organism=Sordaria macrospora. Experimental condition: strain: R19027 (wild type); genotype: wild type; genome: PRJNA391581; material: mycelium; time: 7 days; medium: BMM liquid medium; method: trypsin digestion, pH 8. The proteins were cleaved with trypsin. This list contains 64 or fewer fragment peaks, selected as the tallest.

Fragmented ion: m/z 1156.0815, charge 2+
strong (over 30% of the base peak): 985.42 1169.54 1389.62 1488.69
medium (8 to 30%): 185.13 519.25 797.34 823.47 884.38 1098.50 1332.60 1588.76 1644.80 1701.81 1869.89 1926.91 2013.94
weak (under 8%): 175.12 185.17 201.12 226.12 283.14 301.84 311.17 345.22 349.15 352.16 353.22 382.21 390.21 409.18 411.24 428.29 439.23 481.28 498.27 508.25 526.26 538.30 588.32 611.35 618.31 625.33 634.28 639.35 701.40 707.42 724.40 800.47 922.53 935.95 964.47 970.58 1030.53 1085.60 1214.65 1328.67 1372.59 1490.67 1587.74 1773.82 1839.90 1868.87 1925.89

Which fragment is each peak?
y1 +R at 175.12 | y3 +NT at 390.21 | y4 +E at 519.25 | y5 +D at 634.28 | y6 +Y at 797.34 | y7 +S at 884.38 | y8 +T at 985.42 | y9 +I at 1098.50 | y10 +A at 1169.54 | y11 +Y at 1332.60 | y12 +G at 1389.62 | y13 +V at 1488.69 | y14 +V at 1587.74 | y15 +G at 1644.80 | y16 +G at 1701.81 | y18 +PA at 1869.89 | y19 +G at 1926.91 | y20 +S at 2013.94 | b2 +AI at 185.13 | b9 at 724.40 | b10 +V at 823.47 | b11 +V at 922.53 | y12-NH3 at 1372.59 | int LS at 201.12 | int GPA at 226.12 | int GPAG at 283.14 | int PAGGV at 382.21 | int PAGGVV at 481.28

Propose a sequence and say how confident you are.
AILSGPAGGVVGYAITSYDENTR
Confidence in the match: 99%
Competing matches: none in contention

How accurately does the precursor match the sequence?
Referenced to the computed m/z of 1156.0819, the error is -0.3 ppm.

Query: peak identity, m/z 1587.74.
The m/z 1587.74 peak is y14, meaning the last 14 residues (VVGYAITSYDENTR), charge 1+.

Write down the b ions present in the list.
b2, b9, b10 and b11.